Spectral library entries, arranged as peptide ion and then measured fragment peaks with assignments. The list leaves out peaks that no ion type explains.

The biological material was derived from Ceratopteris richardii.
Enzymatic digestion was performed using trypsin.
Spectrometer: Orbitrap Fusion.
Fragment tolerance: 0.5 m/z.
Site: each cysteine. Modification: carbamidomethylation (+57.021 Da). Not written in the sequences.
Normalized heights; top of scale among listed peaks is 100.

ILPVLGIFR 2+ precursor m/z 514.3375
> 199.23[7] [a2]
> 227.16[10] [b2]
> 401.36[100] [y7 2+]
> 492.29[9] [y4]
> 493.25[2] [y4 isotope]
> 536.48[5] [b5]
> 537.40[2] [b5 isotope]
> 801.49[41] [y7]
> 802.48[20] [y7 isotope]
Confidence in the match: 0.99